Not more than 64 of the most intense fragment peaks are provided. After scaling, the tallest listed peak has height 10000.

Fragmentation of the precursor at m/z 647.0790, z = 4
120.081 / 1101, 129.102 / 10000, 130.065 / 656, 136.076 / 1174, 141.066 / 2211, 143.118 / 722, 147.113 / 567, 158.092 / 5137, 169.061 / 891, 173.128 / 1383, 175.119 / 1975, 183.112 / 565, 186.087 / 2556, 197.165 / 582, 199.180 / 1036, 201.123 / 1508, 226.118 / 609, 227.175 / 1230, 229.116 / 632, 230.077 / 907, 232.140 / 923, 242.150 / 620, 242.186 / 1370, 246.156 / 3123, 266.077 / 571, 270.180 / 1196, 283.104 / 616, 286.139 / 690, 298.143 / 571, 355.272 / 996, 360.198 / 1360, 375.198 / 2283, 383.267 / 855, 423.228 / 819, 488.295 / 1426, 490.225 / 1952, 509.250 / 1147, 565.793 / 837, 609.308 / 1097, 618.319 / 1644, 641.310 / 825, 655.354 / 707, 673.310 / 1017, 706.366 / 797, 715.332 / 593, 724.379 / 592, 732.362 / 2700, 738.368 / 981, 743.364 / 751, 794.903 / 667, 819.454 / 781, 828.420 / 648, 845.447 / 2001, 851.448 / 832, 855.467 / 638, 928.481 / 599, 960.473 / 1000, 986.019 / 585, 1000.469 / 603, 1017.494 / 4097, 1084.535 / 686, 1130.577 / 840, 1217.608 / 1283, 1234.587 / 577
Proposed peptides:
#1 NANDSLNGRVVEVSLGDLNKDEAR - very strong
Mods: none; Elemental formula: C105H177N35O41; Calculated mass: 2584.2841 Da; Precursor error: +1.1 ppm; Intensity explained: 53%; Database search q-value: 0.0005; Observed mass: 2584.287 Da
Peak identities:
158.09: a2
169.06: b2-NH3
173.13: internal SL-CO
175.12: y1
183.11: internal SL-H2O
186.09: b2
201.12: internal SL
229.12: internal VE
230.08: internal ND
246.16: y2
283.10: b3-NH3
286.14: internal LGD
375.20: y3
423.23: y7^2
490.23: y4
509.25: y9^2
565.79: y10^2
609.31: y11^2
618.32: y5
715.33: y6-NH3
724.38: y20^3
732.36: y6
828.42: y7-NH3
845.45: y7
960.47: y8
986.02: y18^2
1000.47: y9-NH3
1017.49: y9
1130.58: y10
1217.61: y11

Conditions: The digest was prepared with trypsin. Precursors were fragmented using HCD; instrument: Q Exactive.